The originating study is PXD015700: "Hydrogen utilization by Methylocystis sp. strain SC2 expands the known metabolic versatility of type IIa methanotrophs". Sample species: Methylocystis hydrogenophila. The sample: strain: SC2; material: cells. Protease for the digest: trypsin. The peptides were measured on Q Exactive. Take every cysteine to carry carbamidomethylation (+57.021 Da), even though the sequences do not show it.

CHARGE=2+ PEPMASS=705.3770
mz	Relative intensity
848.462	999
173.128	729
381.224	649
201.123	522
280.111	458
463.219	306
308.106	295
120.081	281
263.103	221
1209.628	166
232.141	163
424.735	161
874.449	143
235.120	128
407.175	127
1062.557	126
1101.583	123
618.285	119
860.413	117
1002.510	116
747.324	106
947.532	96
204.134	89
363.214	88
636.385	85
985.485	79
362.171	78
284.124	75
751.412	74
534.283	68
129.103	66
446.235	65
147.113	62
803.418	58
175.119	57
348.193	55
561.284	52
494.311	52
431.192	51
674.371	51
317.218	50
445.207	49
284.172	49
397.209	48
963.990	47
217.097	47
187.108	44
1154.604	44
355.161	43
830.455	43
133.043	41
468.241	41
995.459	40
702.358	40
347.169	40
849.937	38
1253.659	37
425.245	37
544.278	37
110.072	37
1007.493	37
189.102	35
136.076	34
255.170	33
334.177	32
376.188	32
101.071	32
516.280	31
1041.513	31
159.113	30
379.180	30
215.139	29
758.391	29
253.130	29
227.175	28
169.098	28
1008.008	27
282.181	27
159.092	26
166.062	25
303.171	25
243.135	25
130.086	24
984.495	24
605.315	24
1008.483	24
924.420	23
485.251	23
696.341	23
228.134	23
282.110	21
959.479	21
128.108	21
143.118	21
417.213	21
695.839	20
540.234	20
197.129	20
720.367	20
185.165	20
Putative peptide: SIFDVPDAALPHK
ID confidence: 0.99
Modifications: none
Mass error: +3.1 ppm
Share of listed intensity explained: 58%
Bond coverage: 10 of 12
Residues whose order the peaks leave open: S1-I2
Fragment assignments: 110.07 Imm-H, 120.08 Imm-F, 129.10 y1-H2O+, 130.09 y1-NH3+, 147.11 y1+, 173.13 a2+, 197.13 VP internal, 201.12 b2+, 235.12 PH internal, 263.10 FD internal, 282.18 ALP internal, 284.12 PDA internal, 284.17 y2+, 348.19 b3+, 355.16 PDAA internal, 362.17 FDV internal, 363.21 y3-H2O+, 376.19 IFD internal, 381.22 y3+, 424.74 y8++, 445.21 b4-H2O+, 463.22 b4+, 494.31 y4+, 544.28 b5-H2O+, 605.32 y11++, 636.39 y6+, 751.41 y7+, 830.46 y8-H2O+, 848.46 y8+, 947.53 y9+, 1062.56 y10+, 1209.63 y11+
Probably co-isolated: VSTQWRPGELVLEGDVDGR [z=3] - 175.12 y1+, 187.11 b2+, 232.14 y2+, 347.17 y3+, 446.24 y4+, 618.29 y6+, 747.32 y7+, 758.39 b6+, 860.41 y8+, 959.48 y9+, 1041.51 b9+, 1253.66 b11+